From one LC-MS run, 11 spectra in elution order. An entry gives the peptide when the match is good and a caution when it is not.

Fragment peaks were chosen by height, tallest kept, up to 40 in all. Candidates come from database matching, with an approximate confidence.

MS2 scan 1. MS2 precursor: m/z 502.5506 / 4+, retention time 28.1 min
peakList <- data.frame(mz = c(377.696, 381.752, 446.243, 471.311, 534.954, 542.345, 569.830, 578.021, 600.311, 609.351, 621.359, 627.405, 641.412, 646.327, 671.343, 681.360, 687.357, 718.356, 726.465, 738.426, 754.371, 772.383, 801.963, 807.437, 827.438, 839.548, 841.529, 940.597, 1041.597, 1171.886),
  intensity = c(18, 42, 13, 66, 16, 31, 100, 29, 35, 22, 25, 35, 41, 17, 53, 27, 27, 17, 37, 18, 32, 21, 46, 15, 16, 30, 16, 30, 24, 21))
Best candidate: YIKKSGINYTIVRPGGLK
Chance of being right: 0.90
Intensity explained: 22%; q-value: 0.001; Protein match: Uncharacterized protein At2g34460, chloroplastic (At2g34460, Q8H124)
Marked peaks:
y15++ 801.96
y7 726.47
y6 627.41
y8 839.55
y9 940.60
y11++ 609.35

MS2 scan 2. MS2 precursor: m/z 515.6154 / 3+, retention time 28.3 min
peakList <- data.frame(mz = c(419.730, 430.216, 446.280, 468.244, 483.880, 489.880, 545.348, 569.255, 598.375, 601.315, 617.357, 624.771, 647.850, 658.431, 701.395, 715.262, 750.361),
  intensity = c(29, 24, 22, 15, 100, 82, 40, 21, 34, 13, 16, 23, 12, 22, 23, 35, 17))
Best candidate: HLDVGNNHLVGTIR
Chance of being right: 0.90
Intensity explained: 22%; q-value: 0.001
Marked peaks:
y5 545.35
y4 446.28
y6 658.43
b7 750.36
y12++ 647.85

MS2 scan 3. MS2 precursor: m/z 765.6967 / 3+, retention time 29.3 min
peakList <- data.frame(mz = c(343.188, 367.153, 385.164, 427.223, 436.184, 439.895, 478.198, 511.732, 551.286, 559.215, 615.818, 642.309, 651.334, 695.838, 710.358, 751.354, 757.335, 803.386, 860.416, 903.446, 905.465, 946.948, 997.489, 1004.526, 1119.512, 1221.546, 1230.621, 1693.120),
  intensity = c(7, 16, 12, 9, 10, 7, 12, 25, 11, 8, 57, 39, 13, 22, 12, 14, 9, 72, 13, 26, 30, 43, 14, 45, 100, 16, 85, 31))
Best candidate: EATTSSLSQGLTPHQDPDDAPK
Chance of being right: 0.90
Intensity explained: 50%; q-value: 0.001; Protein match: Protein LIKE COV 2 (LCV2, Q9C8C1)
Marked peaks:
y10 1119.51
y15++ 803.39
y18++ 946.95
y6 642.31
y17++ 903.45
y9++ 511.73
y13++ 695.84
y14-NH3++ 751.35
y19++ 997.49
b4-H2O 385.16
y7 757.34

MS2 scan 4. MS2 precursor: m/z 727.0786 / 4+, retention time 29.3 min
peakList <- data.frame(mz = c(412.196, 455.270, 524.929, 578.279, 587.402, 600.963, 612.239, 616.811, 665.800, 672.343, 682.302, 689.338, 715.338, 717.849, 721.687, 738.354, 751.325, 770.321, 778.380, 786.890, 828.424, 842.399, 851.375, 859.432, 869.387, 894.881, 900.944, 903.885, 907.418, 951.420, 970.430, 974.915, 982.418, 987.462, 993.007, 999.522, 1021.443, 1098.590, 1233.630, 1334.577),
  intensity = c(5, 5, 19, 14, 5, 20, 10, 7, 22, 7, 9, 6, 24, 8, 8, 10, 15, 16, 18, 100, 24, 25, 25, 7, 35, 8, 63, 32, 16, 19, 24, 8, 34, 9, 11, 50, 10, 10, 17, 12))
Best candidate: DGSSHQGTVTSM(ox)EPNEGTFVLHSENTK
Chance of being right: 0.90
Intensity explained: 45%; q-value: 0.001
Marked peaks:
y14++ 786.89
b9 869.39
y15-H2O++ 842.40
b9-H2O 851.38
b10 970.43
y7 828.42
y6 715.34
y14+++ 524.93
y14-NH3++ 778.38
y5 578.28
b6 612.24
y13++ 738.35
y12-H2O++ 672.34
y11++ 616.81

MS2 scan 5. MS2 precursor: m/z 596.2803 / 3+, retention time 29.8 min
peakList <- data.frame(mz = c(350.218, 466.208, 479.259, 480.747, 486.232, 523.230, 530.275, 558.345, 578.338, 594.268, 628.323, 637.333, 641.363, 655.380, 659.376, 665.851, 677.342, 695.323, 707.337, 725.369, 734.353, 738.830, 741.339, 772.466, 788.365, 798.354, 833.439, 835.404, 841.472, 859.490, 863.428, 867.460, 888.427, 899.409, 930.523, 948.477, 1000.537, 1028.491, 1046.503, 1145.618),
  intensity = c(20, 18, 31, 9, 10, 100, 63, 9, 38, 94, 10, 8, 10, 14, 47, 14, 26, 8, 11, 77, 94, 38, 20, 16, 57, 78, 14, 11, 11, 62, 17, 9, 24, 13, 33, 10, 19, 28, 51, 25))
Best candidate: VIHEVM(ox)YTGFAGSM(ox)GR
Chance of being right: 0.99
Intensity explained: 51%; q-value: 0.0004; Protein match: Lectin-like protein At1g53070 (At1g53070, Q9LNN2)
Marked peaks:
y5 523.23
y6 594.27
y8 798.35
b6 725.37
b9 1046.50
b5 578.34
b4 479.26
b9-H2O 1028.49
y7-CH4SO 677.34
b7 888.43
b3 350.22
y7 741.34
y4 466.21
y9 899.41
y9-CH4SO 835.40
b8-H2O++ 486.23

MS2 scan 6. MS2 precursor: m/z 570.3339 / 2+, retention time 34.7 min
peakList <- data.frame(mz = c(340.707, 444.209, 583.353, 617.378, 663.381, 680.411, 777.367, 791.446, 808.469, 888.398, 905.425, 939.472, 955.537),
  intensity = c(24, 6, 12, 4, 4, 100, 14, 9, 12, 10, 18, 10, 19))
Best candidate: AIFQPPTPIR
Chance of being right: 0.90
Intensity explained: 74%; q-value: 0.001
Marked peaks:
y6 680.41
y6++ 340.71
y8 955.54
y5 583.35
y7 808.47
y7-NH3 791.45
y6-NH3 663.38

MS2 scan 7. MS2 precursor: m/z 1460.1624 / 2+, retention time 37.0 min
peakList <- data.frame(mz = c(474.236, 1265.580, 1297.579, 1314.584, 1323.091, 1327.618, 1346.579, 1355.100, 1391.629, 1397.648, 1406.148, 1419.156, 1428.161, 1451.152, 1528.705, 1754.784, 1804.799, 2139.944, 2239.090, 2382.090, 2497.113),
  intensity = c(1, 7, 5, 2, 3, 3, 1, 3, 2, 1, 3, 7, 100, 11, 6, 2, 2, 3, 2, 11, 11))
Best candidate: LPDSFRPSSNPGTGDFEVTYVDDTM(ox)R
Chance of being right: 0.60
Next best: none of these, 0.40
Marked peaks:
prec-CH4SO++ 1428.16
b23 2497.11
b22 2382.09
prec-H2O++ 1451.15
y23-CH4SO++ 1265.58
b15 1528.71
y23++ 1297.58
y24-CH4SO++ 1323.09
y20-CH4SO 2139.94
y11-CH4SO 1327.62
y24++ 1355.10
b17 1804.80
y11 1391.63
y16-CH4SO 1754.78
y24-NH3++ 1346.58

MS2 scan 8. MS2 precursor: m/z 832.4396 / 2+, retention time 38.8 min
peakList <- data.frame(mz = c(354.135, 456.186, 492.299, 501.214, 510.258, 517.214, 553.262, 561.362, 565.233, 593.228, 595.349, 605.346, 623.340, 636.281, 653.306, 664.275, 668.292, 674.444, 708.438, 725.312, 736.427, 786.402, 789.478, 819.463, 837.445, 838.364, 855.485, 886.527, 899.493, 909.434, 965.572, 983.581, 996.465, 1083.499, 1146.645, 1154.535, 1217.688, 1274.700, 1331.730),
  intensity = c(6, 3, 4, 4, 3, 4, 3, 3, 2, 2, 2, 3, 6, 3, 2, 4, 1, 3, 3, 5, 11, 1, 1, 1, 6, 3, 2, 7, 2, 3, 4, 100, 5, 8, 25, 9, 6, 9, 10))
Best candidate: FANGGAYPPDLSLITK
Chance of being right: 0.99
Intensity explained: 68%; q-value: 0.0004; Protein match: Cytochrome c1 1, heme protein, mitochondrial (CYC1-1, Q9LK29)
Marked peaks:
y9 983.58
y10 1146.65
y13 1331.73
y12 1274.70
y8 886.53
internal PPDLSL 623.34
y11 1217.69
y9-H2O 965.57
y9++ 492.30
b7-NH3 664.28
b6-NH3 501.21
y6 674.44
y5 561.36
internal PPDLS 510.26
y7 789.48

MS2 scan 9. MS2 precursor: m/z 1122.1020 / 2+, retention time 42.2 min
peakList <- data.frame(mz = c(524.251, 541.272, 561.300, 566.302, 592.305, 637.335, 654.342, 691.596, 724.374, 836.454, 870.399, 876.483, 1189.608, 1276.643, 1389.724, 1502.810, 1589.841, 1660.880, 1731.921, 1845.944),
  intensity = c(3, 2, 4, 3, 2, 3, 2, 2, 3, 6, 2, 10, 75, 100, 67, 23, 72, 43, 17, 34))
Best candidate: LNGINAASLLSPTDTTLGSIER
Chance of being right: 0.90
Intensity explained: 95%; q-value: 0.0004
Marked peaks:
y12 1276.64
y11 1189.61
y15 1589.84
y13 1389.72
y16 1660.88
y18 1845.94
y14 1502.81
y17 1731.92
y8 876.48
y5 561.30
b7-NH3 637.34

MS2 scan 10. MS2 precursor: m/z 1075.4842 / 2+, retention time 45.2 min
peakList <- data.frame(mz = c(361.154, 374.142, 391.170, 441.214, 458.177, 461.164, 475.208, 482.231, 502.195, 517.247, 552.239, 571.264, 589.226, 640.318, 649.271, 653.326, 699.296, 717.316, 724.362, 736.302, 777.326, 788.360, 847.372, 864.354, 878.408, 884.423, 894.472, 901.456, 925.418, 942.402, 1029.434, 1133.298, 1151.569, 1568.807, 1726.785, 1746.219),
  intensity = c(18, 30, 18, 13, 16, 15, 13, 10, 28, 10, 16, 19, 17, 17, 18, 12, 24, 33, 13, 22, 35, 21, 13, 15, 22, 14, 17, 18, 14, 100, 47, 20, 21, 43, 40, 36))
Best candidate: AM(ox)AANLEALGYSPEM(ox)QFQF
Chance of being right: 0.90
Intensity explained: 42%; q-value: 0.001
Marked peaks:
y7 942.40
y8 1029.43
internal PEM(ox)QFQ 777.33
internal PEM(ox)Q 502.20
y7-CH4SO 878.41
b8 788.36
b4 361.15
b10-CH4SO 894.47
y4-NH3 552.24
b9-NH3 884.42
b8-CH4SO 724.36
y3 441.21
b7-CH4SO 653.33

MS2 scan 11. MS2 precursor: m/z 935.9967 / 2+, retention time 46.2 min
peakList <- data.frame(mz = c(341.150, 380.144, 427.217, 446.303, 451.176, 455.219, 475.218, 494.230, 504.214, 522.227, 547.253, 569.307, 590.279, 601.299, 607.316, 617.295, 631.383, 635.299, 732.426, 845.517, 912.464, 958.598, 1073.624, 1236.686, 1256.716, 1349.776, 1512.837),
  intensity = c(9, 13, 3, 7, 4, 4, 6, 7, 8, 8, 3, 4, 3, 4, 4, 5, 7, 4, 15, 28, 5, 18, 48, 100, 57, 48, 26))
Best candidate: AASEYLYDILTNASVIK
Chance of being right: 0.99
Intensity explained: 79%; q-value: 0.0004
Marked peaks:
y11 1236.69
y10 1073.62
y12 1349.78
y8 845.52
y13 1512.84
y9 958.60
y7 732.43
internal SEY 380.14
b4-H2O 341.15
b5 522.23
b5-H2O 504.21
y6 631.38
a5 494.23
y4 446.30
b6-H2O 617.30
b6 635.30
a6 607.32

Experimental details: Organism(s): Arabidopsis thaliana. Peptides were produced with trypsin as the protease. Recorded on Q Exactive.